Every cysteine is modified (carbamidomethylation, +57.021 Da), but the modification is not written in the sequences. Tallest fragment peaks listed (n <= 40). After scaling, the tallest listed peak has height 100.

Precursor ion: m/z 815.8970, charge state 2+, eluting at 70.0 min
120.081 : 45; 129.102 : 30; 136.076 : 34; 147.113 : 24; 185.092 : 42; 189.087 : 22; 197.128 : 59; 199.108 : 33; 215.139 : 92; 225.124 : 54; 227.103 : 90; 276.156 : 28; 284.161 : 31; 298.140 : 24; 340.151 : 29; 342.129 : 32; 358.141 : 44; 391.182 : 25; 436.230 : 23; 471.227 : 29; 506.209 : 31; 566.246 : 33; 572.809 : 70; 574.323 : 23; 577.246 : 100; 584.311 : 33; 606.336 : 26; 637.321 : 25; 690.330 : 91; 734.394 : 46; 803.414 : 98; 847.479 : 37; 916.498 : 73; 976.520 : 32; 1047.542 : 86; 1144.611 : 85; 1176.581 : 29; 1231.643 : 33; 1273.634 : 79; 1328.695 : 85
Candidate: ELDPEMLLIADDEK (prob. 0.99)
Mods: none; Chemical formula: C70H115N15O27S; Calculated mass: 1629.7808 Da; Mass error: -0.8 ppm; Bond coverage: 11 of 13; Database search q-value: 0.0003; Precursor neutral mass: 1629.779 Da
Peak annotations:
120.081 : 45 ?; 129.102 : 30 y1-H2O; 136.076 : 34 ?; 147.113 : 24 y1; 185.092 : 42 ?; 189.087 : 22 ?; 197.128 : 59 ?; 199.108 : 33 internal PE-CO; 215.139 : 92 a2; 225.124 : 54 b2-H2O; 227.103 : 90 internal PE; 276.156 : 28 y2; 284.161 : 31 ?; 298.140 : 24 ?; 340.151 : 29 b3-H2O; 342.129 : 32 internal DPE; 358.141 : 44 internal PEM; 391.182 : 25 y3; 436.230 : 23 ?; 471.227 : 29 internal PEML; 506.209 : 31 y4; 566.246 : 33 b5-H2O; 572.809 : 70 ?; 574.323 : 23 ?; 577.246 : 100 y5; 584.311 : 33 internal PEMLL; 606.336 : 26 ?; 637.321 : 25 y11 2+; 690.330 : 91 y6; 734.394 : 46 ?; 803.414 : 98 y7; 847.479 : 37 ?; 916.498 : 73 y8; 976.520 : 32 ?; 1047.542 : 86 y9; 1144.611 : 85 ?; 1176.581 : 29 y10; 1231.643 : 33 ?; 1273.634 : 79 y11; 1328.695 : 85 ?

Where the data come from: Proteins were proteolysed with trypsin. Acquisition details: instrument Orbitrap Exploris 480, fragmentation HCD.